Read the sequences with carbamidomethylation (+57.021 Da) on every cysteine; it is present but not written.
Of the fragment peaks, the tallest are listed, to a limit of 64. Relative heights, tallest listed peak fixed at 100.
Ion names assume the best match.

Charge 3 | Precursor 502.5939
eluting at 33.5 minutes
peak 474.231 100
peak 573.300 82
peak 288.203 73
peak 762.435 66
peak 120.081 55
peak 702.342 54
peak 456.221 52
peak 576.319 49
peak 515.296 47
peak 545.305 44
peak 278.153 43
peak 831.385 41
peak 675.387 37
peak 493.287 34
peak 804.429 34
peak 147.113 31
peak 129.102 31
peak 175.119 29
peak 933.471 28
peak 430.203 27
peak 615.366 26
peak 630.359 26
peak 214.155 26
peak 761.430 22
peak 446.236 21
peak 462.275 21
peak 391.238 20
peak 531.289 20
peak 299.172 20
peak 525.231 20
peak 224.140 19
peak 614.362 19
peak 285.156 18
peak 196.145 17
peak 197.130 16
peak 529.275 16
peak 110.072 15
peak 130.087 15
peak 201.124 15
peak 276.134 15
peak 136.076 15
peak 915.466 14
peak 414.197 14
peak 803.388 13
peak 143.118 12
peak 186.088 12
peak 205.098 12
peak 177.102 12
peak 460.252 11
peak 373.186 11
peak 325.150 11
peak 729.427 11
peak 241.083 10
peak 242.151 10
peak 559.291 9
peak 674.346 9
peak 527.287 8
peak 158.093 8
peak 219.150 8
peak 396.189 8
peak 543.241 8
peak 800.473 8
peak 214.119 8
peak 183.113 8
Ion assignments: 129.102 y_1-H2O, 130.087 y_1-NH3, 147.113 y_1, 158.093 internal NA-CO, 183.113 internal TV-H2O, 186.088 internal NA, 201.124 internal TV, 214.119 internal VN, 278.153 y_2, 285.156 internal VNA, 299.172 internal NAI, 373.186 b_3, 391.238 y_3, 414.197 internal EVNA, 446.236 a_4, 456.221 b_4-H2O, 462.275 y_4, 474.231 b_4, 559.291 y_5-NH3, 573.300 b_5, 576.319 y_5, 674.346 a_6, 675.387 y_6, 702.342 b_6, 803.388 a_7, 804.429 y_7, 831.385 b_7, 915.466 y_8-H2O, 933.471 y_8
Likeliest peptide: RDTTVEEVNAIMK - almost certain, 99%
Molecular formula: C62H108N18O23S | Mass error: +2.9 ppm | Matched intensity: 51% | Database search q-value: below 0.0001 | Observed mass: 1504.760 Da | Order not shown by the fragments: R1-T3
Probable co-eluting peptide: GFAVVAGEVR [z=2] - 175.119 y_1, 205.098 b_2, 276.134 b_3, 460.252 y_4, 531.289 y_5, 545.305 b_6, 630.359 y_6, 729.427 y_7

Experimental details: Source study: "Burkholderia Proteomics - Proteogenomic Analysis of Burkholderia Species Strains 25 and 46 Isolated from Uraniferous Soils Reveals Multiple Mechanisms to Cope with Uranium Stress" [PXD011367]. Organism(s): Burkholderia sp. H5.7(2011). Conditions of this sample: strain: SRS-46; genome: SAMN08567954; material: cells; treatment: untreated (no uranium); dose: 0 µM uranium; time: 1 day; medium: 4 M medium with 0.04% yeast extract. The protein sample was treated with trypsin for digestion. Instrument used: Q Exactive.